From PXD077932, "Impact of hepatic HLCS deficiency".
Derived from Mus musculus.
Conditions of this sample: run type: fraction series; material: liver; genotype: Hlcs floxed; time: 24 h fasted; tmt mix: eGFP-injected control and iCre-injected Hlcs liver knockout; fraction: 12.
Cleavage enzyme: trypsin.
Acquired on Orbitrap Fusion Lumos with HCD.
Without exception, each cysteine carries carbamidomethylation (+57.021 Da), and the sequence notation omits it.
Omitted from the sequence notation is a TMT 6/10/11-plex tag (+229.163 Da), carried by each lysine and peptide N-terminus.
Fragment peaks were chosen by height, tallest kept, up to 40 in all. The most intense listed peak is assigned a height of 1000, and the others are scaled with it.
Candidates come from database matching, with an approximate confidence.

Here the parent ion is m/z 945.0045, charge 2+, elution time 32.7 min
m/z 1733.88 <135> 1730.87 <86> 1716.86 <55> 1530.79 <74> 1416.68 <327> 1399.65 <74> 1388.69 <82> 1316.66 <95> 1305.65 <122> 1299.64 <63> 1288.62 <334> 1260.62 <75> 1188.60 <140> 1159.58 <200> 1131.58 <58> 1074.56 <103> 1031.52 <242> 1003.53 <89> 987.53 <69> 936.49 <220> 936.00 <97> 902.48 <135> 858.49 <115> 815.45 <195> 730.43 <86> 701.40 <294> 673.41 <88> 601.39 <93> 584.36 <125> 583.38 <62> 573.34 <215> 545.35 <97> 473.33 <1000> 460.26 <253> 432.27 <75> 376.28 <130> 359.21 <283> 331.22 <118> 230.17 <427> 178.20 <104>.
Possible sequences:
1. ETLQNSEQEQPK	firm, 99%
Mods: only the fixed ones
Monoisotopic mass: 1887.9944 Da
Mass error: +0.0 ppm
Backbone bonds with an ion: 11 of 11
From protein: Leucine-rich repeat flightless-interacting protein 1 (Lrrfip1, Q3UZ39)
Position in protein: 260-271
Taxon: Mus musculus
Precursor neutral mass: 1887.994 Da
Order not shown by the fragments: none
Explained peaks: y1 (376.28); y2 (473.33); y3 (601.39); y4 (730.43); y5 (858.49); y6 (987.53); y7 (1074.56); y8 (1188.60); y9 (1316.66); y11 (1530.79); b1 (359.21); b2 (460.26); b3 (573.34); b4 (701.40); b5 (815.45); b6 (902.48); b7 (1031.52); b8 (1159.58); b9 (1288.62); b10 (1416.68); y3-H2O (583.38); y3-NH3 (584.36); y9-NH3 (1299.64); b10-NH3 (1399.65); a1 (331.22); a2 (432.27); a3 (545.35); a4 (673.41); a7 (1003.53); a8 (1131.58); a9 (1260.62); a10 (1388.69); parent-H2O++ (936.00); parent-NH3++ (936.49); whole tag (230.17)